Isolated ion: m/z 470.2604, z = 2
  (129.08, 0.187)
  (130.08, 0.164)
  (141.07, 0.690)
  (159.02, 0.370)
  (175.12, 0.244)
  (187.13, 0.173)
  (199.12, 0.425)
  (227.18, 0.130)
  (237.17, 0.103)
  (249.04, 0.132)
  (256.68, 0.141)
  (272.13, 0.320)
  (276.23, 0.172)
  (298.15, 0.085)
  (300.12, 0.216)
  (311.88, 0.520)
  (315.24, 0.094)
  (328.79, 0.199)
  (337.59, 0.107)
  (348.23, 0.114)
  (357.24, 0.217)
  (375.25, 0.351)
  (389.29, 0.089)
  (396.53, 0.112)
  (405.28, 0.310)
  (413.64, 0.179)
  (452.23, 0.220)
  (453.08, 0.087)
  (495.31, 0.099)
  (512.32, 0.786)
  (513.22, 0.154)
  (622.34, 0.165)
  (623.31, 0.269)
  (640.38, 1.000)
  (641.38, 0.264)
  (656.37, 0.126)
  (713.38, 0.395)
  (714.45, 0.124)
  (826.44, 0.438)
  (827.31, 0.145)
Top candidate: LWQHVTR
ID confidence: 0.99
PTMs: none
Elemental formula: C43H66N14O10
Theoretical neutral mass: 938.5086 Da
Intensity explained: 55%
Backbone bonds with an ion: 6 of 6
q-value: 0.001
Protein: Oxysterol-binding protein-related protein 5 (OSBPL5, Q9H0X9)
Order not shown by the fragments: none
Peak identities:
ion	m/z
y5	640.38
y4	512.32
y6	826.44
imm W	159.02
y3	375.25
a2	272.13
y5-NH3	623.31
y5+i	641.38
y1	175.12
y3-H2O	357.24
b2	300.12
y6^2	413.64
y2	276.23
y5-H2O	622.34
y4+i	513.22
y6+i	827.31
y4^2	256.68
y4-NH3	495.31

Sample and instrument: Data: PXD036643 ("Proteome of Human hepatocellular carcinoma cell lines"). The sample was obtained from Homo sapiens. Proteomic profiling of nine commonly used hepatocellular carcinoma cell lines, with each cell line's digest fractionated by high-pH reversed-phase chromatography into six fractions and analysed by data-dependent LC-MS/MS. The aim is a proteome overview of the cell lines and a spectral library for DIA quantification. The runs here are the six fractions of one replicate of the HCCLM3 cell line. The peptides come from proteins digested with trypsin. Run on Q Exactive HF, fragmented with HCD. Low-resolution MS/MS; allow 0.5 m/z on fragment masses.